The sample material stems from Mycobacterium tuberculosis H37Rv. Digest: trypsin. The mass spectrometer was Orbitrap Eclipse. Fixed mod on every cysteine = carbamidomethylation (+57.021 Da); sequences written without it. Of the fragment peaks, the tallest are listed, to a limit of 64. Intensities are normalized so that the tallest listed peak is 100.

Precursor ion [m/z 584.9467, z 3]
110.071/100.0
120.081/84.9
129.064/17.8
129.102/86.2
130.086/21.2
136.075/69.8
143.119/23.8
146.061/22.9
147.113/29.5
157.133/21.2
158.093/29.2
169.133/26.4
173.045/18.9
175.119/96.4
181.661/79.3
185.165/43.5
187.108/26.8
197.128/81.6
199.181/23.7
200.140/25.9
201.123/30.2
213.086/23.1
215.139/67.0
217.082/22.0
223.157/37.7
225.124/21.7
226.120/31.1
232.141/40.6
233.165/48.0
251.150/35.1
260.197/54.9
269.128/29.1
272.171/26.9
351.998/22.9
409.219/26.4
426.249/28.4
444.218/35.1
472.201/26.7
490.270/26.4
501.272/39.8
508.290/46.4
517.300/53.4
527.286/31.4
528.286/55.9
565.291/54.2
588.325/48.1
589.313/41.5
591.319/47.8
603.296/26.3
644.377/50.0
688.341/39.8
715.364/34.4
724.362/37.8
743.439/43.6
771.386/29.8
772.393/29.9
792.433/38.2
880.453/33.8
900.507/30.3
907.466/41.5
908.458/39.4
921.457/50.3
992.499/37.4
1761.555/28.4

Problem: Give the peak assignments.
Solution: 147.113 is y1 +K | 260.197 is y2 +L | 517.300 is y5 +AGE | 588.325 is y6 +A | 792.433 is y8 +GF | 921.457 is y9 +E | 992.499 is y10 +A | 565.291 is y11++ +H | 129.102 is y1-H2O | 130.086 is y1-NH3 | 225.124 is b2-H2O | 472.201 is b8-H2O++ | 215.139 is a2 | 110.071 is imm. H | 120.081 is imm. F | 136.075 is imm. Y

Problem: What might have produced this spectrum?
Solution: ELAYM[Oxidation]HAEGFAAGELK
Estimated probability: 99%

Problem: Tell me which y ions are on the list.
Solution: y1, y2, y5, y6, y8, y9, y10 and y11.

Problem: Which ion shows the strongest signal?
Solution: The ion imm. H gives the peak at m/z 110.071; it corresponds to the immonium ion of histidine.

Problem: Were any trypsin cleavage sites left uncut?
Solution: No.

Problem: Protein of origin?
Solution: Glutamine--fructose-6-phosphate aminotransferase [isomerizing] (glmS, P9WN49), residues 500 to 515.